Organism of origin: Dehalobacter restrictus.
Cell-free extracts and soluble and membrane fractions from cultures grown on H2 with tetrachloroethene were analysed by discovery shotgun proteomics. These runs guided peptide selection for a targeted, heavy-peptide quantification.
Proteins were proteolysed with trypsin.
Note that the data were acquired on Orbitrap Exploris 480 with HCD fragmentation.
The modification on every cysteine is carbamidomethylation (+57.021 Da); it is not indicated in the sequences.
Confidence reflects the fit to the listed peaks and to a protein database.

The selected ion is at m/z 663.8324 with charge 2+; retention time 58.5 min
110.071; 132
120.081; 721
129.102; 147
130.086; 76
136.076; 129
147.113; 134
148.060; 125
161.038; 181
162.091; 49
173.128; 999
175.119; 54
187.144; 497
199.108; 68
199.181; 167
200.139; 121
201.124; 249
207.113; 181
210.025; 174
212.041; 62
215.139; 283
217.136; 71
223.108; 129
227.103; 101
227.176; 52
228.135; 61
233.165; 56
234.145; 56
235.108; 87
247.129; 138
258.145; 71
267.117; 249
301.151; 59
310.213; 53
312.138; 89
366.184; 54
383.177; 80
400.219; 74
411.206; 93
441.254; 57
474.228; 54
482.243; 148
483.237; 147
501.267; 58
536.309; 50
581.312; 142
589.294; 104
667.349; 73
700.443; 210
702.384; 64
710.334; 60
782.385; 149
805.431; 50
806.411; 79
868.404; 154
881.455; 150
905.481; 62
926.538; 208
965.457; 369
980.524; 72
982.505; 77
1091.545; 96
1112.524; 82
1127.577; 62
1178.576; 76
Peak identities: Imm-F 120.08 | y1-H2O 129.10 | y1-NH3 130.09 | y1 147.11 | a2 187.14 | b2 215.14 | y2-H2O 258.15 | b4-H2O 441.25 | y9-H2O++ 474.23 | y9++ 483.24 | y6 710.33 | y8 868.40 | y9 965.46 | y10 1112.52
Match: TIFPGTGFTEEK (90%)
Intensity explained: 32%
Bonds covered: 5 of 11
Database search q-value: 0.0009
Protein match: Histone deacetylase (GQ588_07645, A0A857DJ69)
Species: Dehalobacter restrictus
Observed mass: 1325.650 Da